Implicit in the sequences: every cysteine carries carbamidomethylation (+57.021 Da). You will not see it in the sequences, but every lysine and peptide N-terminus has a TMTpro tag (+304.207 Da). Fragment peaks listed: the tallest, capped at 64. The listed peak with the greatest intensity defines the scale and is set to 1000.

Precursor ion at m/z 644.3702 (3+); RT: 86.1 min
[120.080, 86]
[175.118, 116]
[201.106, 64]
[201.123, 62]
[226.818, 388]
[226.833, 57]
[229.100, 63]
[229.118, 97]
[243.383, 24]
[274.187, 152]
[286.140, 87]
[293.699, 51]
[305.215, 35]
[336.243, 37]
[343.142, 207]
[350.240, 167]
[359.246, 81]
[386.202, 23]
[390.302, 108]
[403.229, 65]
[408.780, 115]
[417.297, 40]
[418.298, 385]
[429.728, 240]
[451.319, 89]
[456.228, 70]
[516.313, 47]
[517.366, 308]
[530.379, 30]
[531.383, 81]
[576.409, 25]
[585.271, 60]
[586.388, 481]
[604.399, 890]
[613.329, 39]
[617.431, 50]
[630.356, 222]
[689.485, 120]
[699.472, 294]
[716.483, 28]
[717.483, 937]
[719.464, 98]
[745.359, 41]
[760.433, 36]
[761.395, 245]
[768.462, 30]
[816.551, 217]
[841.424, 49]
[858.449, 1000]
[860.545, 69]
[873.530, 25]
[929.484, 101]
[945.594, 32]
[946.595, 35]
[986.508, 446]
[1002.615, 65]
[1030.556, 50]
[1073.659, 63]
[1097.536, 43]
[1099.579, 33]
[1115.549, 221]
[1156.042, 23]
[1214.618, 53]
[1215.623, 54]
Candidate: LVSIVEGAPMNIEVR
How sure: 50%
Runners-up: LVSLVEGAPMNIEVR (confidence 50%)
Measured neutral mass: 1930.089 Da
Fragment assignments, assuming the first: {"y1": 175.118, "int PM-CO": 201.106, "int SI": 201.123, "int PM": 229.100, "int VE": 229.118, "y2": 274.187, "int VEG": 286.140, "tag ion": 305.215, "int PMN": 343.142, "y3-NH3": 386.202, "a1": 390.302, "y3": 403.229, "b1": 418.298, "y7 2+": 429.728, "int PMNI": 456.228, "y4": 516.313, "b2": 517.366, "a3": 576.409, "int PMNIE": 585.271, "b3-H2O": 586.388, "b3": 604.399, "y5-NH3": 613.329, "y5": 630.356, "a4": 689.485, "b4-H2O": 699.472, "b4": 717.483, "y6": 761.395, "b5": 816.551, "y7-NH3": 841.424, "y7": 858.449, "y8": 929.484, "b6": 945.594, "b6 iso1": 946.595, "y9": 986.508, "b7": 1002.615, "b8": 1073.659, "y10-H2O": 1097.536, "y10": 1115.549, "y11": 1214.618, "y11 iso1": 1215.623}

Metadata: This sample is of Bdellovibrio bacteriovorus HD100 origin. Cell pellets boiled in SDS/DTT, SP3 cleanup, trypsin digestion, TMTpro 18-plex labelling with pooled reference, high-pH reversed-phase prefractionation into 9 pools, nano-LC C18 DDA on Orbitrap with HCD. Sample conditions: strain: HD100 and K-12 MG1655; material: cell pellet; genotype: wild type; medium: Ca/HEPES buffer. Protein digestion was performed with trypsin. Analysis was carried out on Orbitrap Fusion Lumos.